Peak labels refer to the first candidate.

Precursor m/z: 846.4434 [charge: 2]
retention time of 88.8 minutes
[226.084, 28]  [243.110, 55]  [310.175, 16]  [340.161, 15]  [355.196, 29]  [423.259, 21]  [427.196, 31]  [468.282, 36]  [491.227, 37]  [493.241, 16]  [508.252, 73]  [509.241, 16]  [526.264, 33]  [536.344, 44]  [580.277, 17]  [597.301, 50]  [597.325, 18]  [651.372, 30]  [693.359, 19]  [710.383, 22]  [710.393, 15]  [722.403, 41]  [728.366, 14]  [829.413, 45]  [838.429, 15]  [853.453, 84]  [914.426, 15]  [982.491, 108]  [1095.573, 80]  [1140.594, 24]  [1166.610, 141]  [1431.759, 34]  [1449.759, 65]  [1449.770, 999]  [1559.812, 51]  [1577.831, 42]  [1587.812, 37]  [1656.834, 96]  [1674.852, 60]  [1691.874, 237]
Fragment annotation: 226.084: b2-NH3; 243.110: b2; 310.175: y2; 340.161: b3; 355.196: int. PSVA; 423.259: y3; 427.196: b4; 468.282: int. PSVAL; 508.252: b5-H2O; 509.241: b5-NH3; 526.264: b5; 536.344: y4; 580.277: b6-NH3; 597.301: b6; 597.325: int. PSVALE; 651.372: y5; 693.359: b7-NH3; 710.383: b7; 722.403: y6; 853.453: y7; 982.491: y8; 1095.573: y9; 1166.610: y10; 1431.759: y13-H2O; 1449.770: y13; 1559.812: y14-H2O; 1577.831: y14; 1691.874: parent
ID: NQPSVALEMADLLYK
Estimated probability: 0.99
Elemental formula: C75H122N18O24S; Calculated mass: 1690.8600 Da; Mass error: +7.2 ppm; Cleavages seen: 13 of 14; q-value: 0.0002; Observed mass: 1690.872 Da

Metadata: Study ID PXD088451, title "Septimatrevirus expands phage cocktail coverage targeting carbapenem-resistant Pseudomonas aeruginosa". Digestion: trypsin. Instrument of acquisition: timsTOF HT.